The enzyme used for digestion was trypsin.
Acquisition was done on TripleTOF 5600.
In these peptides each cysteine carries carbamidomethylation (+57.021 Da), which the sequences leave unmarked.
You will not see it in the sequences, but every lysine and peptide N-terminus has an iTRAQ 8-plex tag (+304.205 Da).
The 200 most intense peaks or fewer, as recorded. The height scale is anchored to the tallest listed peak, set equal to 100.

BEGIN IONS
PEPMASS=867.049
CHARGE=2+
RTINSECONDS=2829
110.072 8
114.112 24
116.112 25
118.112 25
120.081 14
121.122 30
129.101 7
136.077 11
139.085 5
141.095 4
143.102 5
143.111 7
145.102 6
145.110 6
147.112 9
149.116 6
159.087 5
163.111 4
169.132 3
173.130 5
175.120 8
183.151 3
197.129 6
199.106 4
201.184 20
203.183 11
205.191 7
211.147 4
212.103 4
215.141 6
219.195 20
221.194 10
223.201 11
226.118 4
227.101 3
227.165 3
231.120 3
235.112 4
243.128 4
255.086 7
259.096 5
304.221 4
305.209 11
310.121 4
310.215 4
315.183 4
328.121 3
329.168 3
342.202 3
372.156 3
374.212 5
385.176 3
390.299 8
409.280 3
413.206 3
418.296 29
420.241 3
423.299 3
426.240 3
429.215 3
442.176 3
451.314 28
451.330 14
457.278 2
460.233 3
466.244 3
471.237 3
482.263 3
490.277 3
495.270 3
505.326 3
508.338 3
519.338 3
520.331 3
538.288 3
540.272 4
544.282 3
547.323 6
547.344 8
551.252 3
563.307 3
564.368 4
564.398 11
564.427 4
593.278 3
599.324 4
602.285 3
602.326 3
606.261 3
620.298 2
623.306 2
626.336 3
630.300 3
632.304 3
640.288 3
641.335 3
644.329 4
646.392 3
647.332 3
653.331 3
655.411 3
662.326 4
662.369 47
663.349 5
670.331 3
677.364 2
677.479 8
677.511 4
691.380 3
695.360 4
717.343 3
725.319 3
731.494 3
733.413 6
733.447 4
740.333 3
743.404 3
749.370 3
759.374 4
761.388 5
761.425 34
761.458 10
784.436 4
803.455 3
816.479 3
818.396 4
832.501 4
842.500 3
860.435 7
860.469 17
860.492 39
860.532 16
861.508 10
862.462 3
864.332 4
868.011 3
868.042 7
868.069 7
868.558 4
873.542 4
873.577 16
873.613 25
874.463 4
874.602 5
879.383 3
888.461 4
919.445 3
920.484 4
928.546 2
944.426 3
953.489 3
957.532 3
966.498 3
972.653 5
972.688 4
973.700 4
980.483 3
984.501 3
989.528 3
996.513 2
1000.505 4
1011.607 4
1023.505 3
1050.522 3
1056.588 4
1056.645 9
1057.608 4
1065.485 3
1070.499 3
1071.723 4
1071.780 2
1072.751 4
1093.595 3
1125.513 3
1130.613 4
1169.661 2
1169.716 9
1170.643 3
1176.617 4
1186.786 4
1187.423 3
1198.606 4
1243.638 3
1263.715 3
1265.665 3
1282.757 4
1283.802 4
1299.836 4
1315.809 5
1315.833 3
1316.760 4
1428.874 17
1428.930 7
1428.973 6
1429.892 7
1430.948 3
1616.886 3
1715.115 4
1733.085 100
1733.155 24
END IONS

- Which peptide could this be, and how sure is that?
  LEDVVPVILK
Assignment confidence: confident

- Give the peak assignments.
  451.31,y1 +K
564.40,y2 +L
677.48,y3 +I
873.61,y5 +PV
972.69,y6 +V
1186.79,y8 +DV
1315.81,y9 +E
418.30,b1 +L
547.34,b2 +E
662.37,b3 +D
761.43,b4 +V
860.49,b5 +V
1056.65,b7 +PV
1169.72,b8 +I
842.50,b5-H2O
390.30,a1
519.34,a2
310.22,PVI internal
409.28,VPVI internal
423.30,PVIL internal
114.11,reporter
116.11,reporter
118.11,reporter
121.12,reporter

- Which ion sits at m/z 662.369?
  Identity of m/z 662.369: b3 - the first 3 residues (LED), charge 1+.

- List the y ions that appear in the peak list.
  y1, y2, y3, y5, y6, y8 and y9.